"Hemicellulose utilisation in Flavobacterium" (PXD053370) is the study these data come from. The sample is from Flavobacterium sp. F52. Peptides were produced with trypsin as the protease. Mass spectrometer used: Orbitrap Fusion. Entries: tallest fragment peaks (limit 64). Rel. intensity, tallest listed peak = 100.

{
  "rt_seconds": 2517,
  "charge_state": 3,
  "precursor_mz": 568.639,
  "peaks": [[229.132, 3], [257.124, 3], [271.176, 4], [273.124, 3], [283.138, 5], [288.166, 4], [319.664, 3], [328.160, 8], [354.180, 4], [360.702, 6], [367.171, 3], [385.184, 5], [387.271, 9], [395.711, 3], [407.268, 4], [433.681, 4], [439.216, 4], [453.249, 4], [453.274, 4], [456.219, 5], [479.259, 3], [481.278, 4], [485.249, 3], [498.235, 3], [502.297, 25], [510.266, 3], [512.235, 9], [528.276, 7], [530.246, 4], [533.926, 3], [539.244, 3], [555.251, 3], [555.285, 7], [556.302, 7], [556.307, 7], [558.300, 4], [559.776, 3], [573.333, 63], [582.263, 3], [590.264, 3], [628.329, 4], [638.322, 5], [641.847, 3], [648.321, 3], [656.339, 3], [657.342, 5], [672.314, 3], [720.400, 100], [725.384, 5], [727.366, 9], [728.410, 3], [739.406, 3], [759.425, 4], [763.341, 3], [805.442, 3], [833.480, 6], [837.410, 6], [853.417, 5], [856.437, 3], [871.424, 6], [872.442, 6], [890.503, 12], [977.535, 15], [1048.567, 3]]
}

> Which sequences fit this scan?
GAGAGAAVTASGIFADVIR [99%]

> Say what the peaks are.
b4 257.124
y2-NH3 271.176
y6 2+ 360.702
b6-H2O 367.171
b6 385.184
y3 387.271
b7 456.219
y4 502.297
b8 555.285
y5-NH3 556.307
y5 573.333
b9-H2O 638.322
b9 656.339
y6 720.400
b10 727.366
y7 833.480
b12-H2O 853.417
b12 871.424
y8 890.503
y9 977.535
y10 1048.567

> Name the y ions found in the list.
y3, y4, y5, y6, y7, y8, y9 and y10.

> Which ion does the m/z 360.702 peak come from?
The annotation at m/z 360.702 is y6 2+, which stands for the last 6 residues (FADVIR), charge 2+.